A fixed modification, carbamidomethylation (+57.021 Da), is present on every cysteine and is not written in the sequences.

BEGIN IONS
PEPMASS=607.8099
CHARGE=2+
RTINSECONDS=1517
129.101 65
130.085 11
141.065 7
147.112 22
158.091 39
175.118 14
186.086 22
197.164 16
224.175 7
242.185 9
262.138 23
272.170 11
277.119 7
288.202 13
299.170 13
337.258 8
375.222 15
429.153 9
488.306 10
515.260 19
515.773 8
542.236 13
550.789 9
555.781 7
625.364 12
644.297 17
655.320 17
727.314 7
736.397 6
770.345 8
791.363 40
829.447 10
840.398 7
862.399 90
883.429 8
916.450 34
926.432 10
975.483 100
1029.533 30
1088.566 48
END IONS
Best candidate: NALM[+31.9898]QHLLDK
Confidence: 90%
Runners-up: -
Chemical formula: C51H87N15O17S; Mass error: -6.0 ppm; Explained intensity: 42%; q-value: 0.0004; Organism: Flavobacterium johnsoniae
Peak assignments: {"y(1)": 147.112, "y(2)": 262.138, "y(3)": 375.222, "y(4)": 488.306, "y(5)": 625.364, "y(7)": 916.450, "y(8)": 1029.533, "y(9)(2+)": 550.789, "b(2)": 186.086, "b(3)": 299.170, "b(6)": 727.314, "b(7)": 840.398, "y(1)-H2O": 129.101, "y(1)-NH3": 130.085, "y(6)-NH3": 736.397, "a(2)": 158.091, "internal M[+31.9898]QH": 429.153, "internal LM[+31.9898]QH": 542.236}

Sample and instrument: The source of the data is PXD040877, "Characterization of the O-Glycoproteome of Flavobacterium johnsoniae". Species sampled: Flavobacterium johnsoniae UW101. The sample: strain: UW101; material: soluble fraction; extract: SDS-PAGE gel bands, trypsin digest. Enzymatic digestion was performed using trypsin. The spectra were recorded on Orbitrap Fusion Lumos.